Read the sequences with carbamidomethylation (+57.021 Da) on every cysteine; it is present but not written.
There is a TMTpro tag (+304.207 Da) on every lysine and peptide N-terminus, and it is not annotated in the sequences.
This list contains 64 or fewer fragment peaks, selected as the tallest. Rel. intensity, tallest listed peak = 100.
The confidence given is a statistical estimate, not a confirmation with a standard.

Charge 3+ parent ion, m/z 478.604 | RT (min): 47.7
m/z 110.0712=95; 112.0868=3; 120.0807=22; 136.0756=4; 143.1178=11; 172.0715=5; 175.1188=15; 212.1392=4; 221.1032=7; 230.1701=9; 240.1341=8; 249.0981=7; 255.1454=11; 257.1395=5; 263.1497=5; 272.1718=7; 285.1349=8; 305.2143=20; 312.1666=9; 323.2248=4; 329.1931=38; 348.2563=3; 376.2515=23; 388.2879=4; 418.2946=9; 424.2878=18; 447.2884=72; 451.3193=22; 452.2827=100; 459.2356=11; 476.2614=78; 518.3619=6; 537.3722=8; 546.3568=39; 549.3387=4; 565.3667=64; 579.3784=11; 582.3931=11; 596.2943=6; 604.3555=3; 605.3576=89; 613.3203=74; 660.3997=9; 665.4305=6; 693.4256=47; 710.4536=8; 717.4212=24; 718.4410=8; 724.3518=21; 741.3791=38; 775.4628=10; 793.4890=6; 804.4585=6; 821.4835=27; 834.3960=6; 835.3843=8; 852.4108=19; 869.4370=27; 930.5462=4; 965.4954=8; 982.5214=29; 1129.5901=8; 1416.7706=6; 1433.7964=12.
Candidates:
  FLQQHFGPR [0.99]
PTMs: only the fixed ones | Theoretical neutral mass: 1432.7900 Da | Share of listed intensity explained: 65% | Backbone bonds with an ion: 8 of 8 | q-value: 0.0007 | Measured neutral mass: 1432.790 Da | Peptide ends: one end was not made by the enzyme | Residues whose order the peaks leave open: none
Fragment matches:
m/z 110.0712=95 "immonium H"; 112.0868=3 "immonium R-NH3"; 120.0807=22 "immonium F"; 136.0756=4 "none"; 143.1178=11 "none"; 172.0715=5 "none"; 175.1188=15 "y1"; 212.1392=4 "none"; 221.1032=7 "none"; 230.1701=9 "none"; 240.1341=8 "none"; 249.0981=7 "none"; 255.1454=11 "y2-NH3"; 257.1395=5 "internal-HF-CO"; 263.1497=5 "none"; 272.1718=7 "y2"; 285.1349=8 "internal-HF"; 305.2143=20 "tag ion"; 312.1666=9 "y3-NH3"; 323.2248=4 "none"; 329.1931=38 "y3"; 348.2563=3 "none"; 376.2515=23 "none"; 388.2879=4 "none"; 418.2946=9 "none"; 424.2878=18 "a1"; 447.2884=72 "none"; 451.3193=22 "none"; 452.2827=100 "b1"; 459.2356=11 "y4-NH3"; 476.2614=78 "y4"; 518.3619=6 "none"; 537.3722=8 "a2"; 546.3568=39 "none"; 549.3387=4 "none"; 565.3667=64 "b2"; 579.3784=11 "none"; 582.3931=11 "none"; 596.2943=6 "y5-NH3"; 604.3555=3 "none"; 605.3576=89 "none"; 613.3203=74 "y5"; 660.3997=9 "none"; 665.4305=6 "a3"; 693.4256=47 "b3"; 710.4536=8 "none"; 717.4212=24 "none"; 718.4410=8 "none"; 724.3518=21 "y6-NH3"; 741.3791=38 "y6"; 775.4628=10 "none"; 793.4890=6 "a4"; 804.4585=6 "b4-NH3"; 821.4835=27 "b4"; 834.3960=6 "none"; 835.3843=8 "none"; 852.4108=19 "y7-NH3"; 869.4370=27 "y7"; 930.5462=4 "none"; 965.4954=8 "y8-NH3"; 982.5214=29 "y8"; 1129.5901=8 "none"; 1416.7706=6 "none"; 1433.7964=12 "parent".

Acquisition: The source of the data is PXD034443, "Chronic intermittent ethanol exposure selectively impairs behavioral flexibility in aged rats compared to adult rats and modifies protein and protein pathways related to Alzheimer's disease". The sample was taken from Rattus norvegicus. Young adult (8 weeks) and aged (70 weeks) rats received ethanol or water by gavage every other day ten times, then were tested for spatial memory and behavioral flexibility. Hippocampal proteomes and phosphoproteomes were compared between ethanol- and water-treated rats within each age group using TMTpro multiplexing, with one plex per age group fractionated into many runs. Sample details: material: hippocampus; time: young adult (8 weeks old at start); tmt mix: ethanol gavage and water gavage rats; fraction: 18. The digesting enzyme was trypsin. The instrument used was Q Exactive HF.